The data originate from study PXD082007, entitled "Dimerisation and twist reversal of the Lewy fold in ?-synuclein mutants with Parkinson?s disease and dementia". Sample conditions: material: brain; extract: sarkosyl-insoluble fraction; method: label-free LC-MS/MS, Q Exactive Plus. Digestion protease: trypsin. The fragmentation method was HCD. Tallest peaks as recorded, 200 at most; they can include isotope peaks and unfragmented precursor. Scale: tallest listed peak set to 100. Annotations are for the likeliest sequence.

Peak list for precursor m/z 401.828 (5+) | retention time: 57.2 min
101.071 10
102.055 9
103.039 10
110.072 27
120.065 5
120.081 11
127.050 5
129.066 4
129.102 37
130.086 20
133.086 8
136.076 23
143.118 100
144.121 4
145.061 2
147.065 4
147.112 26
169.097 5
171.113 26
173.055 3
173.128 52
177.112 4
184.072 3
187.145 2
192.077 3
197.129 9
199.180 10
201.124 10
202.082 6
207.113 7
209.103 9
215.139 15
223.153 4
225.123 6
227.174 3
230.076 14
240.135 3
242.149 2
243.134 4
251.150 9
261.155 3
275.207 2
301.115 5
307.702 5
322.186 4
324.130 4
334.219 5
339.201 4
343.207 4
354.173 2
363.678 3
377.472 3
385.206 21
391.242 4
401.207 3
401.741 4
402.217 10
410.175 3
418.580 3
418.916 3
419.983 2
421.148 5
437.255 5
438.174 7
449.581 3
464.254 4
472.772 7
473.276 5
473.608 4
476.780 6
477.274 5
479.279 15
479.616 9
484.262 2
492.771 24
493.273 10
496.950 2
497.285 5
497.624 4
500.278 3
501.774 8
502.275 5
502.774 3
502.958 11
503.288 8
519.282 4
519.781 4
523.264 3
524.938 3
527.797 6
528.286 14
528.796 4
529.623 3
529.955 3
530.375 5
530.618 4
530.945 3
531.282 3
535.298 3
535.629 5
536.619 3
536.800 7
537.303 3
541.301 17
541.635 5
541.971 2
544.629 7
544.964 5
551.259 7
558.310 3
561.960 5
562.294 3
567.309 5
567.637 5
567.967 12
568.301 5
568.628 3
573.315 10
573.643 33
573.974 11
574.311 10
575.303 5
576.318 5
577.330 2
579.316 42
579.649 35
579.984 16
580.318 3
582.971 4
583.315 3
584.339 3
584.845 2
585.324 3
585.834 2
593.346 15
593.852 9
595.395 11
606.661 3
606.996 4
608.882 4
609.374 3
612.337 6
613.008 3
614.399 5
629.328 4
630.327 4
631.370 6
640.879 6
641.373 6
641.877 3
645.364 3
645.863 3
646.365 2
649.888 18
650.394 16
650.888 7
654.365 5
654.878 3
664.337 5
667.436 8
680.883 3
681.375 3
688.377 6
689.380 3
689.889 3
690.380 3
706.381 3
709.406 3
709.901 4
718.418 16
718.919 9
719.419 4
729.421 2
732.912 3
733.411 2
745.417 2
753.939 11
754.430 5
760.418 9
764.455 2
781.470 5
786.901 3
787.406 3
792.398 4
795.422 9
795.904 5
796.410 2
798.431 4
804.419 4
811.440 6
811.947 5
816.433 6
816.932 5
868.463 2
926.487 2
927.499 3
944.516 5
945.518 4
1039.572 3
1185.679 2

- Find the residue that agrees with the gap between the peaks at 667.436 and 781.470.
  Gap 114.034: asparagine (N), residue mass 114.043.

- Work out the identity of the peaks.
  147.112 y1 | 275.207 y2 | 530.375 y4 | 667.436 y5 | 334.219 y5++ | 223.153 y5+++ | 781.470 y6 | 391.242 y6++ | 472.772 y7++ | 536.800 y8++ | 1185.679 y9 | 593.346 y9++ | 649.888 y10++ | 718.418 y11++ | 479.279 y11+++ | 753.939 y12++ | 502.958 y12+++ | 811.440 y13++ | 541.301 y13+++ | 868.463 y14++ | 579.316 y14+++ | 612.337 y15+++ | 171.113 b2 | 354.173 b7++ | 816.433 b14++ | 129.102 y1-H2O | 130.086 y1-NH3 | 764.455 y6-NH3 | 464.254 y7-NH3++ | 528.286 y8-NH3++ | 641.373 y10-NH3++ | 709.901 y11-NH3++ | 745.417 y12-NH3++ | 944.516 y16-H2O++ | 143.118 a2 | 199.180 int LL-CO | 202.082 int ND-CO | 209.103 int AH | 227.174 int LL | 230.076 int ND | 242.149 int LQ | 251.150 int HL | 301.115 int NDA | 322.186 int AHL | 324.130 int DAH | 438.174 int NDAH | 101.071 Q immonium | 110.072 H immonium | 136.076 Y immonium | 144.121 a2 iso1 | 473.276 y7++ iso1 | 479.616 y11+++ iso1 | 503.288 y12+++ iso1 | 537.303 y8++ iso1 | 541.635 y13+++ iso1 | 541.971 y13+++ iso2 | 579.649 y14+++ iso1 | 579.984 y14+++ iso2 | 580.318 y14+++ iso3 | 593.852 y9++ iso1 | 641.877 y10-NH3++ iso1 | 650.394 y10++ iso1 | 718.919 y11++ iso1 | 719.419 y11++ iso2 | 811.947 y13++ iso1 | 816.932 b14++ iso1

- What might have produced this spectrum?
  - VAVNDAHLLQYNHRVKK (firm)

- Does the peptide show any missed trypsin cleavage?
  Total missed: 2 (after R14 and K16).

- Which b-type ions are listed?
  b2, b7 and b14.

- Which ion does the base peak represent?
  The peak at m/z 143.118 comes from a2, that is, the first 2 residues (VA), charge 1+, minus CO.